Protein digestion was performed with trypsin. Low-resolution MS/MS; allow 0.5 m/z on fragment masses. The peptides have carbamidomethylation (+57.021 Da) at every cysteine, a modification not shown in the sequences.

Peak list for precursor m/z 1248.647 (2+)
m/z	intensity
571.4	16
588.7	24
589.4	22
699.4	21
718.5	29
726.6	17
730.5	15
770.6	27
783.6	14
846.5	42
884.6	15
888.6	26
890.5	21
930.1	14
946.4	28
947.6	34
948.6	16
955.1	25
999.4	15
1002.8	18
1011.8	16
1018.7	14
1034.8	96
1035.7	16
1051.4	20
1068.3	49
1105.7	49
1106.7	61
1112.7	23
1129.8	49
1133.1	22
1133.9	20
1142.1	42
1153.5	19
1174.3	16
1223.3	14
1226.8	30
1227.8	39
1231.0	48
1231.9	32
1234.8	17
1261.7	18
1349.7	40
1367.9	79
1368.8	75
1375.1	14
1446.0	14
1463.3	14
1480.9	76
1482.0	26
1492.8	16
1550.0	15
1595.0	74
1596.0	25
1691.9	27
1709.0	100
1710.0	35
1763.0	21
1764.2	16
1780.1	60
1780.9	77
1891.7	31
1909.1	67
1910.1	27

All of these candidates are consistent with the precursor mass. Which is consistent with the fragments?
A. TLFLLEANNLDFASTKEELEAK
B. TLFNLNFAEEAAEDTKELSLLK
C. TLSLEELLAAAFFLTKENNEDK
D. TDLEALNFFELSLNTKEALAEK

Answer: A
b and y ions matched to peaks: 21 for A, 3 for B, 1 for C and 4 for D.

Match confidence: very strong, 99%
Identified fragments: 1709.0 (y15); 1034.8 (y9); 1367.9 (y12); 1780.9 (y16 M+1); 1480.9 (y13); 1368.8 (y12 M+1); 1595.0 (y14); 1909.1 (y17); 1780.1 (y16); 1105.7 (y10); 1129.8 (b10); 1068.3 (y19(2+)); 846.5 (y7); 1227.8 (b11-NH3); 1710.0 (y15 M+1); 947.6 (y8); 1226.8 (b11-H2O); 718.5 (y6); 1691.9 (y15-NH3); 1910.1 (y17 M+1); 770.6 (b7-H2O); 1482.0 (y13 M+1); 1596.0 (y14 M+1); 1112.7 (b10-NH3); 589.4 (y5); 699.4 (b6-H2O); 1763.0 (y16-NH3); 1002.8 (y18-H2O(2+)); 1234.8 (y11-H2O); 1764.2 (y16-NH3 M+1); 948.6 (y8 M+1); 1011.8 (y18(2+)); 1035.7 (y9 M+1); 571.4 (y5-H2O); 1550.0 (b14); 884.6 (b8-H2O)